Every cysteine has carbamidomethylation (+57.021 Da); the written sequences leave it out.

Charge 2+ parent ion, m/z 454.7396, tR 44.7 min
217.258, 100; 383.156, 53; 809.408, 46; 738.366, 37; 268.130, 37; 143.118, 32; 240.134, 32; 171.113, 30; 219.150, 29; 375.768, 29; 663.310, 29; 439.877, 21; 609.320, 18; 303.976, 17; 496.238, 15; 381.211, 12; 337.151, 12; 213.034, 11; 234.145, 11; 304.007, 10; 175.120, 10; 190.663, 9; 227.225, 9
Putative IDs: {"VAELDFSK": "firm"}
Molecular formula: C41H65N9O14
Calculated mass: 907.4651 Da
Precursor error: -0.5 ppm
Cleavages seen: 6 of 7
Species: Danio rerio
What each peak is: a(2) 143.118 | b(2) 171.113 | y(2) 234.145 | y(3) 381.211 | y(4) 496.238 | y(5) 609.320 | y(6) 738.366 | y(7) 809.408

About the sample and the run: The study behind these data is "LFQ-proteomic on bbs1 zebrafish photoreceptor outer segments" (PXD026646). Taxonomy: Danio rerio. Study of the role of Bbs1/BBSome in zebrafish photoreceptor outer segment protein composition. Outer segments were mechanically isolated and sucrose-gradient enriched from adult (5 month) zygotic bbs1 mutants and wild-type sibling controls (4 pooled samples each) and analysed by label-free quantitative proteomics. The sample: material: photoreceptor outer segments (retina); genotype: bbs1 knockout; time: adult, 5 months; extract: sucrose gradient enriched outer segments. Peptides were generated by digestion with trypsin. The instrument in this experiment was Q Exactive HF; ions were fragmented by HCD.